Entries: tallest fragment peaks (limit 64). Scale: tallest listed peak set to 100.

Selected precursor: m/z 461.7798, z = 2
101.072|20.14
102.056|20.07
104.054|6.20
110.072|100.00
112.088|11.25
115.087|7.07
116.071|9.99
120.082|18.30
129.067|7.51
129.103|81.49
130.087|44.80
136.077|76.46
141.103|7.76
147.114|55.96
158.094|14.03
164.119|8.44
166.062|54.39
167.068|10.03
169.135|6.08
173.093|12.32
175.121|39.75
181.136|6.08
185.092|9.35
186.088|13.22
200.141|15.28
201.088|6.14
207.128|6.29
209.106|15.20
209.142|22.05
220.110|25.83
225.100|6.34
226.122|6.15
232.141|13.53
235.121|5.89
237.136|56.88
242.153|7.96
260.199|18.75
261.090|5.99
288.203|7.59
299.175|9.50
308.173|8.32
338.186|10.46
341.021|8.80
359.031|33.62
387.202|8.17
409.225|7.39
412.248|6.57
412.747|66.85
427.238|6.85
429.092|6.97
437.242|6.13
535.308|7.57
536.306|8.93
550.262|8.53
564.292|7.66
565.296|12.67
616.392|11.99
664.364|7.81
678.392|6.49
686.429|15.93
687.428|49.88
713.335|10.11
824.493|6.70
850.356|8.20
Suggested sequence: VHANLQLK, confident, 99%
Modifications: none | Molecular formula: C41H71N13O11 | Theoretical neutral mass: 921.5396 Da | Mass error: +5.9 ppm | Explained intensity: 37% | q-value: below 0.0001 | Source protein: Angiotensin-converting enzyme (A0A8R2LUS0) | Organism: Bombyx mori | Neutral mass: 921.545 Da
Assignments: immonium Q 101.07; immonium H 110.07; y1-H2O 129.10; y1-NH3 130.09; y1 147.11; a2 209.14; b2 237.14; y2 260.20; internal ANL 299.18; b3 308.17; y7++ 412.25; b5 535.31; y6 686.43

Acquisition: Source organism: Bombyx mori. Recorded for this sample: material: whole animal; time: egg, freshly laid (white); stage: egg. The digest was prepared with trypsin. Note that the data were acquired on Orbitrap Exploris 480 with HCD fragmentation.